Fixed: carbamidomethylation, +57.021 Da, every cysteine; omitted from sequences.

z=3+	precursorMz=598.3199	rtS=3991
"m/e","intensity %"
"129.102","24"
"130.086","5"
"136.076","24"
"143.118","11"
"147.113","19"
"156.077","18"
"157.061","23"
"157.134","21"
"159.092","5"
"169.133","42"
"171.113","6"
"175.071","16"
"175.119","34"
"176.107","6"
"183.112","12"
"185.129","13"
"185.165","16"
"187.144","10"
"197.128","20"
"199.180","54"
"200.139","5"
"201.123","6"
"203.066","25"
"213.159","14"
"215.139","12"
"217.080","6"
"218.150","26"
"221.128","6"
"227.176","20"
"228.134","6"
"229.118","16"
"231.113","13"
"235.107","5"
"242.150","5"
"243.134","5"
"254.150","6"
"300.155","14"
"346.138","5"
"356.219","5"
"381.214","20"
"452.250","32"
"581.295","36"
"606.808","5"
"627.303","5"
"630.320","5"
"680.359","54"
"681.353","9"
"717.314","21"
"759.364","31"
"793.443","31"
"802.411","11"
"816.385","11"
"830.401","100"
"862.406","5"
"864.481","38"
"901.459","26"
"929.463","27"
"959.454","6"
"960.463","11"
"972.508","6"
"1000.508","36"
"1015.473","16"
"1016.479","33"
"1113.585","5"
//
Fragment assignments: 147.113 y1 +K; 218.150 y2 +A; 381.214 y3 +Y; 452.250 y4 +A; 581.295 y5 +E; 680.359 y6 +V; 793.443 y7 +L; 864.481 y8 +A; 215.139 b2 +LT; 630.320 b6; 759.364 b7 +E; 830.401 b8 +A; 929.463 b9 +V; 1000.508 b10 +A; 1113.585 b11 +L; 129.102 y1-H2O; 130.086 y1-NH3; 200.139 y2-H2O; 201.123 y2-NH3; 197.128 b2-H2O; 254.150 b3-H2O; 187.144 a2; 802.411 a8; 972.508 a10; 143.118 internal-AV-CO; 157.134 internal-AL-CO; 171.113 internal-AV; 175.071 internal-SD-CO; 185.129 internal-AL; 185.165 internal-LV-CO; 203.066 internal-SD; 213.159 internal-LV; 229.118 internal-VE; 235.107 internal-AY; 242.150 internal-AVA; 300.155 internal-EAV; 136.076 imm(Y)
Sequence: LTGRSDEAVALVEAYAK (prob. 99%)
Modified residues: none
Molecular formula: C78H129N21O27
Monoisotopic mass: 1791.9367 Da
Precursor error: +0.7 ppm
Share of listed intensity explained: 65%
Backbone bonds with an ion: 12 of 16
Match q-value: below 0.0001
Measured neutral mass: 1791.938 Da

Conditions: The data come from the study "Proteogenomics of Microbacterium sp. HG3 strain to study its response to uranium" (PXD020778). The sample material stems from Microbacterium sp. Proteins were cut into peptides with trypsin. MS used: Q Exactive HF.